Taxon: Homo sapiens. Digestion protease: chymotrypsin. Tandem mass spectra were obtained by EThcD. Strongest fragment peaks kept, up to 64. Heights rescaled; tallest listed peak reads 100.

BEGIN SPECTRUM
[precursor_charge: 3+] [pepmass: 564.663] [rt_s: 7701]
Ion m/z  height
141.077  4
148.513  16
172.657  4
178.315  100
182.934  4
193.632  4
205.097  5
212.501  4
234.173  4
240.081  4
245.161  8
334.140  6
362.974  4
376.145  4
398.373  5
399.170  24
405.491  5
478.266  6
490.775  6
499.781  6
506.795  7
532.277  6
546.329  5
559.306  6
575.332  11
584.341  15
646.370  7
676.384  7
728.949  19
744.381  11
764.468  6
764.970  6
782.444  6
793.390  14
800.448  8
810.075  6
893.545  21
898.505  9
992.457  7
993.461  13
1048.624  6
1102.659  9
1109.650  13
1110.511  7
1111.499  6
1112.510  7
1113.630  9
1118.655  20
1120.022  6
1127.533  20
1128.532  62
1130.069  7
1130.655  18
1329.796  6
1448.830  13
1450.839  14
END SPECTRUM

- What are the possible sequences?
  LGGLPELPVGPALPKAY
Certainty: firm

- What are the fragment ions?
  893.545 is c9 | 1118.655 is c12 | 728.949 is c15^2 | 584.341 is c6 | 1109.650 is z11 | 1448.830 is z14 | 575.332 is z5 | 898.505 is y9-17 | 245.161 is c3 | 800.448 is z8 | 676.384 is y13^2 | 646.370 is z6 | 506.795 is y10^2 | 764.970 is c16^2 iso1 | 478.266 is y4 | 764.468 is c16^2

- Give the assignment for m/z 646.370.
  Ion z6 is the peak at m/z 646.370: the last 6 residues (ALPKAY), charge 1+.

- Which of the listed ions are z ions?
  z5, z6, z8, z11 and z14.

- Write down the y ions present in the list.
  y4, y10 and y13.

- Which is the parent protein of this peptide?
  Agrin (AGRN, O00468), residues 2016 to 2032.